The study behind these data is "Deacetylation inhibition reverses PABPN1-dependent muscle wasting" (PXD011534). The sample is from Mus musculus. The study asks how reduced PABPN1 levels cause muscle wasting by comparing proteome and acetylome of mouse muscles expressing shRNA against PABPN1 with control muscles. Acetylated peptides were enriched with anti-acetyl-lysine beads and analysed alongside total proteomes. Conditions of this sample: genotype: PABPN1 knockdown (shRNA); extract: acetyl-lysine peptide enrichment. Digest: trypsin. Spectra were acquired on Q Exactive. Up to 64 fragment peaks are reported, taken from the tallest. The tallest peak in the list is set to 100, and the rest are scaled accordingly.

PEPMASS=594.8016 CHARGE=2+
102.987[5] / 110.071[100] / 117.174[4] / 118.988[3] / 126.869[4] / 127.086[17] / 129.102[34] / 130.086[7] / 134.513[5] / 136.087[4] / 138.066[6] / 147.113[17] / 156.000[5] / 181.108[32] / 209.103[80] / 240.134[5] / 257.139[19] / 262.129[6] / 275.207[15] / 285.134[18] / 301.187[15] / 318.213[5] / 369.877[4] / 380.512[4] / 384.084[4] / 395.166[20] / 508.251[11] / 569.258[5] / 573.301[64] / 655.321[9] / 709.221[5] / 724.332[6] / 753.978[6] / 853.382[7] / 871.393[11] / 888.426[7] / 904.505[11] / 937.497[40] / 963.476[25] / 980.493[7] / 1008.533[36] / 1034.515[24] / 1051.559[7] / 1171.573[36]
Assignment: HAADIFSEK[Carbamyl]K
Estimated probability: 90%
Also possible: none close
Modifications: carbamylation on K9
Monoisotopic mass: 1187.5935 Da
Mass error: -4.1 ppm
Matched intensity: 53%
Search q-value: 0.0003
Organism: Mus musculus
Neutral mass: 1187.589 Da
Peak annotations: 110.071 Imm-H, 129.102 y1-H2O, 130.086 y1-NH3, 147.113 y1, 181.108 a2, 209.103 b2, 262.129 b3-H2O, 301.187 y2-NH3, 318.213 y2, 395.166 b4, 508.251 b5, 655.321 b6, 853.382 b8-H2O, 871.393 b8, 963.476 y8-NH3, 1034.515 y9-NH3